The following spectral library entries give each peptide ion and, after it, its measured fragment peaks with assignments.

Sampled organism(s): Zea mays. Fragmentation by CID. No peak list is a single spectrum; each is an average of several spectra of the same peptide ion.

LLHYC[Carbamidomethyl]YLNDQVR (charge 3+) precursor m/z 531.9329
-----
631.306;10000 y5
517.266;3862 y4
744.388;3745 y6
687.315;3577 b5
850.380;2454 b6
642.271;1843
822.379;1704 a6
389.185;1335
727.362;1262 y6-NH3
402.240;1260 y3
614.279;1162 y5-NH3
411.698;976
643.285;947
364.228;911 b3
596.300;831
600.316;814
755.359;796
225.194;734
617.291;717
660.334;710
602.223;693
699.344;675
365.236;640
330.163;637
760.380;631
252.149;598
617.815;572
390.484;555
527.294;551 b4
759.370;543
618.335;540
709.309;531
738.300;513
510.763;510
473.168;504
546.254;501
584.217;498
247.095;490
474.197;490
487.272;490
-----
Probability: 99%

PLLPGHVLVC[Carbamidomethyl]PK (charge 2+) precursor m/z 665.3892
-----
1006.536;10000 y9
503.770;3601 y9++
560.312;2512 y10++
616.339;2424 y5
603.348;1848 internal PGHVLV
324.221;1720 b3
211.141;1304 b2
391.203;1273 internal PGHV
909.482;1241 y8
715.405;1234 y6
404.190;1182 y3
244.161;949 y2
764.383;862
615.354;738 b6
503.258;734 y4
852.469;715 y7
1119.622;696 y10
827.504;684 b8
616.856;670 y11++
714.417;662 b7
426.735;620 y7++
1086.597;560 b10
292.135;558 internal PGH
672.368;486
926.572;472 b9
876.471;417
618.361;365
717.428;363
656.877;308
575.357;282
587.357;263 a6
1232.703;230 y11
-----
Probability: 99%

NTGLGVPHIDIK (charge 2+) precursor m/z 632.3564
-----
722.408;10000 y6
878.497;7334 y8
749.355;6616
963.488;5815
1048.595;4802 y10
862.440;3293
662.324;2003
260.191;1769 y2
576.306;1764 internal PHIDI
463.218;1595 internal PHID
991.583;1547 y9
821.473;1477 y7
525.259;1293 b6-NH3
383.222;1287
273.115;1274 b3
496.301;1250 y9++
1062.562;1188
524.274;1081 b6-H2O
496.290;1003
774.363;985
514.289;979 a6
774.357;948
789.417;943
524.803;912 y10++
591.281;908
1004.492;905 b10
889.484;869 b9
637.297;831
443.213;820 b5
401.227;818
201.118;812
497.263;809
625.362;799 y5
776.397;788 b8
365.139;759
488.306;733 y4
542.289;726 b6
1035.512;715
386.195;709 b4
462.255;704
-----
Probability: 99%

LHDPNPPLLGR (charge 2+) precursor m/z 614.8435
-----
863.497;10000 y8
978.525;4363 y9
366.171;4187 b3
652.404;2292 y6
558.292;1931 y10++
251.146;1611 b2
577.266;853 b5
253.088;820 internal HD
555.354;771 y5
606.320;648 precursor-NH3++
766.448;637 y7
563.787;530
234.118;511
635.375;495 y6-NH3
563.288;428
348.161;351 b3-H2O
960.512;270 y9-H2O
597.816;240
846.473;235 y8-NH3
-----
Probability: 99%

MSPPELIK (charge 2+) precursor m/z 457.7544
-----
696.418;10000 y6
599.367;6216 y5
783.449;3411 y7
437.232;2112 internal PPEL
550.314;1908 internal PPELI
348.711;1505 y6++
340.179;1476 internal PEL
568.324;920
522.319;858
324.150;833 internal PPE
409.236;760
524.262;748
502.315;661 y4
453.263;641 internal PELI
678.408;596 y6-H2O
373.275;567 y3
637.343;557
425.268;412
411.183;407 internal SPPE
227.098;359 internal PE
793.433;299
765.441;284 y7-H2O
506.252;278
191.082;277 a2
609.352;244
260.193;242 y2
619.335;216
-----
Probability: 99%